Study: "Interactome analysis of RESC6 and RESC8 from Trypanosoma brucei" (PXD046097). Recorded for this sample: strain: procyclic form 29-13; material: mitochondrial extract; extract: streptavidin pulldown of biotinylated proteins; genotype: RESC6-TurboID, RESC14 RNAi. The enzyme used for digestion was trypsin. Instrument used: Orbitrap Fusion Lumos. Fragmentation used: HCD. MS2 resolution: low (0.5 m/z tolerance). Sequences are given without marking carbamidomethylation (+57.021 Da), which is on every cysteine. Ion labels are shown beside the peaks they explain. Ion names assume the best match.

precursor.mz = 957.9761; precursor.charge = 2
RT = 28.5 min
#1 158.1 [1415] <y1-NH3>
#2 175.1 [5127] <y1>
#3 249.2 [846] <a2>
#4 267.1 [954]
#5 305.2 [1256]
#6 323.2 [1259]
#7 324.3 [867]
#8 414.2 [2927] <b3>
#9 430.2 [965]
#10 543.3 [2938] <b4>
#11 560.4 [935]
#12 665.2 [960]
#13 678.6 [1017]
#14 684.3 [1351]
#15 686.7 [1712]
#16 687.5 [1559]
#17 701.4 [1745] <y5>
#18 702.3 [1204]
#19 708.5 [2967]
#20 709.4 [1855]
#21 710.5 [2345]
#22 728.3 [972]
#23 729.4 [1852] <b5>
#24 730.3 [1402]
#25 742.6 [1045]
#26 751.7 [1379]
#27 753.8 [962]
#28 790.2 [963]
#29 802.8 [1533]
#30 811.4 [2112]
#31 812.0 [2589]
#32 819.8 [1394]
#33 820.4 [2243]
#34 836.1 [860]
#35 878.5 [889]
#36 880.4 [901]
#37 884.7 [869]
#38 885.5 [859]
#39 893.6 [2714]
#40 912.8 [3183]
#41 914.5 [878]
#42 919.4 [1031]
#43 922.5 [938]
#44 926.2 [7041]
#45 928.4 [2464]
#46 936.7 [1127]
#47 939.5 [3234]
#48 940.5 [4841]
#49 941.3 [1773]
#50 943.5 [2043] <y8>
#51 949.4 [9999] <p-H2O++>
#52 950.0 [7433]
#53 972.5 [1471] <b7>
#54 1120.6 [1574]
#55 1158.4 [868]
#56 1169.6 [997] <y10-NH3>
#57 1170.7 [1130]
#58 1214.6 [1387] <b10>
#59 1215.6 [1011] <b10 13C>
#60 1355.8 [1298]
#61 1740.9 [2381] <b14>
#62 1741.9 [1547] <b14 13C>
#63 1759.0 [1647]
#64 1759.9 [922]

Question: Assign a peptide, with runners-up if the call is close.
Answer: {"IYHEWNEGGKPCLRR": 0.99}

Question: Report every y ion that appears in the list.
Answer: y1, y5 and y8.

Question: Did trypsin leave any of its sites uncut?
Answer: Missed cleavage count: 1; located after R14.

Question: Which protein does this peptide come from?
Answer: Acetyl-CoA carboxylase, putative (Tb08.10K10.720, Q57YR7), residues 1323 to 1337.